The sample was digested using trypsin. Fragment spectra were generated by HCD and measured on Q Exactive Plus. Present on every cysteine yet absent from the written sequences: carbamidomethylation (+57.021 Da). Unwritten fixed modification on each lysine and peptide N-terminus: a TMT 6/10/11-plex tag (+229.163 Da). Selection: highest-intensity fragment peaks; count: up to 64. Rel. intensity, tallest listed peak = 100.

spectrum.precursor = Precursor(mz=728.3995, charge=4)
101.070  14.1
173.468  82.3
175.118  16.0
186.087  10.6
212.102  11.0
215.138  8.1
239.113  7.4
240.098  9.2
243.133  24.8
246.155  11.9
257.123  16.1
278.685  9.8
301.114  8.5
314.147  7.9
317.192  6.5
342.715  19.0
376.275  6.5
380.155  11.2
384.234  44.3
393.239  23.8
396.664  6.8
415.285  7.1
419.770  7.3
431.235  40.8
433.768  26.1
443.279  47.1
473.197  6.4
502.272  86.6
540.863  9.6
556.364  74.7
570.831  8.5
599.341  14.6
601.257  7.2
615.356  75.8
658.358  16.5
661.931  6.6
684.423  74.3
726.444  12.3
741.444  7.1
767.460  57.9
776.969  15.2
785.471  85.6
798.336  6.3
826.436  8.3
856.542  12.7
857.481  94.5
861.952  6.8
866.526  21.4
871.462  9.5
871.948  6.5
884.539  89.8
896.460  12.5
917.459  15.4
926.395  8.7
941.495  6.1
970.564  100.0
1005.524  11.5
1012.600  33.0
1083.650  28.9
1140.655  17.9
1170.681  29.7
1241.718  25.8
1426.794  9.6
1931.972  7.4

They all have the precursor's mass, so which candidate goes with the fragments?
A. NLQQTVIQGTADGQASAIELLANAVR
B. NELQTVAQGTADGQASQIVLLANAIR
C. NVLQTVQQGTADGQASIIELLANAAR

Option C. Counting the matched b and y ions gives 1 for A, 1 for B and 19 for C.

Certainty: very high
Peak labels: 970.564 y9, 857.481 y8, 884.539 b6, 502.272 y5, 785.471 b5, 615.356 y6, 556.364 b3, 684.423 b4, 767.460 b5-H2O, 443.279 b2, 431.235 y4, 1012.600 b7, 1170.681 y11, 1083.650 y10, 1241.718 y12, 243.133 internal-IE, 866.526 b6-H2O, 1140.655 b8, 257.123 internal-QQ, 175.118 y1, 101.070 immonium Q, 856.542 a6, 246.155 y2, 186.087 internal-QG, 1426.794 y14, 301.114 internal-DGQ, 215.138 internal-IE-CO, 314.147 internal-QQG, 415.285 a2, 317.192 y3